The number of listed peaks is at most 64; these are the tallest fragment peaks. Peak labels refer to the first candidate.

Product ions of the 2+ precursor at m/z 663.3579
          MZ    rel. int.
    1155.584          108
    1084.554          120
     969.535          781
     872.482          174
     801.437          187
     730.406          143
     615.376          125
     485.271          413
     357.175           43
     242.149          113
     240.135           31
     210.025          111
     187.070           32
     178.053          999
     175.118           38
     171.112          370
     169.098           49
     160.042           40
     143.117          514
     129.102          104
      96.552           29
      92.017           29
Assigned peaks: 175.118: y1 +R, 615.376: y5, 730.406: y6 +D, 801.437: y7 +A, 872.482: y8 +A, 969.535: y9 +P, 485.271: y9 2+, 1084.554: y10 +D, 1155.584: y11 +A, 171.112: b2 +GL, 242.149: b3 +A, 357.175: b4 +D, 143.117: a2, 169.098: int PA, 187.070: int AD, 240.135: int PAA
Assignment: GLADPAADELVVR (prob. 99%)
Formula: C57H96N16O20 | Monoisotopic mass: 1324.6987 Da | Precursor mass error: +1.9 ppm | Share of listed intensity explained: 71% | Bond coverage: 8 of 12 | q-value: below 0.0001 | Protein's organism: Amycolatopsis mediterranei

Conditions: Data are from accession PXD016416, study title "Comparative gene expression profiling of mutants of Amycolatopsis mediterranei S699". The specimen is from Amycolatopsis mediterranei S699. Recorded for this sample: material: cells. Digestion protease: trypsin. Instrument for these spectra: Q Exactive.